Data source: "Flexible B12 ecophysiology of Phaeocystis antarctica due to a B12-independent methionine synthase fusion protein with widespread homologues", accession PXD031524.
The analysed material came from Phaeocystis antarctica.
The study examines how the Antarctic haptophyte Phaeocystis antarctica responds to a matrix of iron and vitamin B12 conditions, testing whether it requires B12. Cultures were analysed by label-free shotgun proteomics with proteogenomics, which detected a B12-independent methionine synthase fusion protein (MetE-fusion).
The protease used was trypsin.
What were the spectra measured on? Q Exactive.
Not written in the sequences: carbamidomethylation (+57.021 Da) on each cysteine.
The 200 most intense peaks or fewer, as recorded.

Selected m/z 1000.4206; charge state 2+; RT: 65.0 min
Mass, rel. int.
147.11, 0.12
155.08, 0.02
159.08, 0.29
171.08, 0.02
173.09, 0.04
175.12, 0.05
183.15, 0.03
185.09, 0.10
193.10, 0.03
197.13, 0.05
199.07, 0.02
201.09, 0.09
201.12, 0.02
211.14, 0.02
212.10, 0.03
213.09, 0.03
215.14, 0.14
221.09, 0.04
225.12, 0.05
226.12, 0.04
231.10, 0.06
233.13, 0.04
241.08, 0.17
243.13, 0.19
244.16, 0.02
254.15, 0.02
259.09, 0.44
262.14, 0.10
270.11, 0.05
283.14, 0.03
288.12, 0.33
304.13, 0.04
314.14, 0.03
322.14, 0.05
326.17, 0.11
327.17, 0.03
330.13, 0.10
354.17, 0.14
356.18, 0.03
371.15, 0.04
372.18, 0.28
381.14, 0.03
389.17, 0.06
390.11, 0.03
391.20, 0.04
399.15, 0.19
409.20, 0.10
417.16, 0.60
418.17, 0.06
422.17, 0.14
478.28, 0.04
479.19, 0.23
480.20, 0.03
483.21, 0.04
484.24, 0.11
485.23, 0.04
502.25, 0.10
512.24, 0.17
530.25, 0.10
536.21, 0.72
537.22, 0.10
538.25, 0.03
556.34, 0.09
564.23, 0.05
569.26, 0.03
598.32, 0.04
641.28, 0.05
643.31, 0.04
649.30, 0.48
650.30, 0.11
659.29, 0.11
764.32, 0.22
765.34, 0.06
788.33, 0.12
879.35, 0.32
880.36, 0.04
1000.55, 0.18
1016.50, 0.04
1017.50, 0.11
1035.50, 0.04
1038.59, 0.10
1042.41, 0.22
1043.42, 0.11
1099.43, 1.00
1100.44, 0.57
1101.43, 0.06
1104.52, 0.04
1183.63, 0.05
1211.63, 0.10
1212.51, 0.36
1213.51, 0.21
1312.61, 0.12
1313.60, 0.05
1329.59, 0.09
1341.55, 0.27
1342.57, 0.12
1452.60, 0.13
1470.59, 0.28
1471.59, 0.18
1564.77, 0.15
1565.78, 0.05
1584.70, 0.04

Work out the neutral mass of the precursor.
1998.827 Da. Working: subtract the proton mass 1.00728 from the m/z, then multiply by 2.

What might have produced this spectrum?
SAEEIEELGYDDIGGCDK
Estimated confidence: 90%
Competing matches: none close

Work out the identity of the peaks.
147.11 y1+, 159.08 b2+, 173.09 int AE-CO, 193.10 int GY-CO, 201.09 int AE, 215.14 int EI-CO, 221.09 int GY, 225.12 int EI-H2O, 231.10 int EE-CO, 241.08 int EE-H2O, 243.13 int EI, 259.09 int EE, 262.14 y2+, 270.11 b3-H2O+, 288.12 b3+, 330.13 int AEE, 354.17 int EEI-H2O, 372.18 int EEI, 389.17 a4+, 390.11 int GGCD, 399.15 b4-H2O+, 417.16 b4+, 418.17 b4+ iso1, 422.17 y3+, 479.19 y4+, 480.20 y4+ iso1, 502.25 a5+, 512.24 b5-H2O+, 530.25 b5+, 536.21 y5+, 537.22 y5+ iso1, 641.28 b6-H2O+, 649.30 y6+, 650.30 y6+ iso1, 659.29 b6+, 764.32 y7+, 788.33 b7+, 879.35 y8+, 880.36 y8+ iso1, 1042.41 y9+, 1043.42 y9+ iso1, 1099.43 y10+, 1100.44 y10+ iso1, 1212.51 y11+, 1213.51 y11+ iso1, 1341.55 y12+, 1452.60 y13-H2O+, 1470.59 y13+, 1471.59 y13+ iso1